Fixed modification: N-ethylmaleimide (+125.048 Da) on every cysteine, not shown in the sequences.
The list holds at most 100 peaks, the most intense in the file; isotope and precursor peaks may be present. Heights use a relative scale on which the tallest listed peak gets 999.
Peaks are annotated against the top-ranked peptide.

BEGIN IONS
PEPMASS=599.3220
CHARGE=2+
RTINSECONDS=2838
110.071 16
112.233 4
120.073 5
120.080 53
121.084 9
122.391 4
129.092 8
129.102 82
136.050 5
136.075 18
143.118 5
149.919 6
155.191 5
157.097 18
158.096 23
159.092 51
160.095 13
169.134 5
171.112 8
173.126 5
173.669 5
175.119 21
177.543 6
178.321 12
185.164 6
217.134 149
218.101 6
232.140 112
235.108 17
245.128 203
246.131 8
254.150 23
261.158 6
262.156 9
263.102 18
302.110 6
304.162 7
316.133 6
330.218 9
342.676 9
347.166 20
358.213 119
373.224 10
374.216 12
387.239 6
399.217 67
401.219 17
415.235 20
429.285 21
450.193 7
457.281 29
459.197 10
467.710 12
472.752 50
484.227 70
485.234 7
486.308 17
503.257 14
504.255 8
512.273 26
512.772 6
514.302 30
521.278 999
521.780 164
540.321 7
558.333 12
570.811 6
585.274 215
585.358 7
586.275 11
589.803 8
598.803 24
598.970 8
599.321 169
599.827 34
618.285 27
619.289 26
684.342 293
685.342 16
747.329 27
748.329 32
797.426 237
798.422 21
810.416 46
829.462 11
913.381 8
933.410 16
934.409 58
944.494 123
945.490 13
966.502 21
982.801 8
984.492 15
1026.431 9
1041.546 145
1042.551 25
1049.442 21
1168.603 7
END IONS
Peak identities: 175.12 (y1 +R); 232.14 (y2 +G); 347.17 (y3 +D); 484.23 (y4 +H); 585.27 (y5 +T); 684.34 (y6 +V); 342.68 (y6^2+); 797.43 (y7 +I); 399.22 (y7^2+); 944.49 (y8 +F); 472.75 (y8^2+); 1041.55 (y9 +P); 521.28 (y9^2+); 570.81 (y10^2+ +V); 157.10 (b2 +GV); 254.15 (b3 +P); 401.22 (b4 +F); 514.30 (b5 +I); 966.50 (b9); 503.26 (b10-18^2+); 129.10 (a2); 373.22 (a4); 486.31 (a5); 599.32 (p^2+); 217.13 (internal-PF-28); 245.13 (internal-PF); 261.16 (internal-FI); 358.21 (internal-PFI); 457.28 (internal-VPFI); 558.33 (internal-PFIVT); 110.07 (imm(H)); 120.08 (imm(F)); 121.08 (imm(F) iso1); 246.13 (internal-PF iso1); 485.23 (y4 iso1); 521.78 (y9^2+ iso1); 586.28 (y5 iso1); 599.83 (p^2+ iso1); 685.34 (y6 iso1); 798.42 (y7 iso1); 945.49 (y8 iso1); 1042.55 (y9 iso1)
Best hit: GVPFIVTHDGR [0.99]
Elemental formula: C54H84N16O15
Monoisotopic mass: 1196.6302 Da
Precursor error: -0.6 ppm
Matched intensity: 83%
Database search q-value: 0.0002
Measured neutral mass: 1196.629 Da
Probable second peptide in the scan: FDWEDEAQR (2+, m/z 598.25): 263.10 (b2); 374.22 (y3); 618.29 (y5); 747.33 (y6); 933.41 (y7)

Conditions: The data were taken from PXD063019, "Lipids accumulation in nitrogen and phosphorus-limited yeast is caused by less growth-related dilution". The study covers Yarrowia lipolytica and Rhodotorula toruloides. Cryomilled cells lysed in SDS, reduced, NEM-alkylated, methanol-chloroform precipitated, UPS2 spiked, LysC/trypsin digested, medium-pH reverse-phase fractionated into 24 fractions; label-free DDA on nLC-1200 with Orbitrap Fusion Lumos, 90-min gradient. Sample conditions: strain: IFO0880; material: cells; method: label-free data-dependent acquisition, Orbitrap Fusion Lumos. Digestion of the proteins employed trypsin. The spectra were recorded with HCD fragmentation.